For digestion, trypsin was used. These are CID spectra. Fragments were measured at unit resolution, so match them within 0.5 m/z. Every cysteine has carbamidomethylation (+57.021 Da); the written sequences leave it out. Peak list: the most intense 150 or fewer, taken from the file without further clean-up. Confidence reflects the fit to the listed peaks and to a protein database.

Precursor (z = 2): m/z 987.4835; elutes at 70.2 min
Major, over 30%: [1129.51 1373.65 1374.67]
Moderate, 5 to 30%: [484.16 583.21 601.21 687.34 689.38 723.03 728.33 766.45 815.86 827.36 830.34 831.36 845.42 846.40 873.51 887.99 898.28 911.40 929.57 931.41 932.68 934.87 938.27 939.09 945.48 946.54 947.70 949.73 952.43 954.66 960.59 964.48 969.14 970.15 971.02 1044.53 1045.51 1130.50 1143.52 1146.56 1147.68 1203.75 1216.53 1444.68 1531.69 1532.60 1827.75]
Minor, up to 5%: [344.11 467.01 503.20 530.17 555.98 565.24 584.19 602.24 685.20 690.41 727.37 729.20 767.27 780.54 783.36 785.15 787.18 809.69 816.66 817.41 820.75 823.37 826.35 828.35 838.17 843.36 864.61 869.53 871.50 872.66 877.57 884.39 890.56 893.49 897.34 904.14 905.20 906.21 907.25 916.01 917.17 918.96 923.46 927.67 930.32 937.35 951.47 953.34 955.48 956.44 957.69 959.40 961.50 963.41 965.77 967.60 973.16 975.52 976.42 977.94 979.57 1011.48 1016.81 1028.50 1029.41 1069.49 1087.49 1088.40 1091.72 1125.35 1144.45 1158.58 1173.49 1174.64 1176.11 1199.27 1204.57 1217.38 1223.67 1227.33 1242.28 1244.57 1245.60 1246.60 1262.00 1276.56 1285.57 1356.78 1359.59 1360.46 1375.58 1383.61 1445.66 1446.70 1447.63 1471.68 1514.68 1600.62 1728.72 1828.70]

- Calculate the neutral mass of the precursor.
  Result 1972.952 Da; calc: (m/z − 1.00728) × 2.

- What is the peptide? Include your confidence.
  1. DIDVSAPFPTNQWQEVK: very strong, 99%

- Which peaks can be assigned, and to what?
  1373.65: y11 | 1129.51: y9 | 1374.67: y11 isotope | 723.03: y12^2 | 1444.68: y12 | 601.21: b6 | 1531.69: y13 | 1130.50: y9 isotope | 845.42: b8 | 687.34: y11^2 | 766.45: y13^2 | 873.51: y15^2 | 583.21: b6-18 | 1827.75: b16 | 827.36: b8-18 | 1532.60: y13 isotope | 931.41: y7 | 689.38: y5 | 846.40: b8 isotope | 1828.70: b16 isotope | 602.24: b6 isotope | 817.41: y6 | 1471.68: b13 | 1445.66: y12 isotope | 1276.56: y10 | 828.35: b8-18 isotope | 344.11: b3 | 584.19: b6-18 isotope | 1728.72: b15 | 530.17: b5 | 1285.57: b12 | 503.20: y4 | 1514.68: y13-17 | 690.41: y5 isotope

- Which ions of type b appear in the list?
  b3, b5, b6, b8, b12, b13, b15 and b16.

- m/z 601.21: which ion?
  m/z 601.21, ion b6, the first 6 residues (DIDVSA), charge 1+.

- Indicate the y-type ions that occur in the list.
  y4, y5, y6, y7, y9, y10, y11, y12, y13 and y15.